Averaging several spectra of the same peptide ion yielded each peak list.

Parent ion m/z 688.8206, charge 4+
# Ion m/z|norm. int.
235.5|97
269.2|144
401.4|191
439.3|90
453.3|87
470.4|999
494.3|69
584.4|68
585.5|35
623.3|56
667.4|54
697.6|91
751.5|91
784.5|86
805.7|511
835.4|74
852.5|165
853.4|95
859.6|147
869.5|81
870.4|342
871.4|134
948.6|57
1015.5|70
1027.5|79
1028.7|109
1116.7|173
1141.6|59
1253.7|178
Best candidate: HMGLGGDDSWSPC(cam)VHEQYLLPPTR 0.90
Modifications: carbamidomethylation on C13
Chemical formula: C120H178N34O37S2
Matched intensity: 71%
Cleavages seen: 9 of 23
Order not fixed by the main ion series: H1-M2, G3-L4, G5-S9, W10-S11, P12-V14, Y18-L20, P21-R24
Marked peaks: y4 at 470.4 | y7 +YLL at 859.6 | y8++ +Q at 494.3 | y9 +E at 1116.7 | y10 +H at 1253.7 | y13++ +PC(cam)V at 805.7 | b2 +HM at 269.2 | b4 +GL at 439.3 | b9 at 870.4 | y4-NH3 at 453.3 | b9-H2O at 852.5 | b9-H2O M+1 at 853.4 | b9 M+1 at 871.4

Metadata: Taxonomy: Zea mays. Fragmentation technique: HCD. The fragment scans are low resolution (about ±0.5 m/z).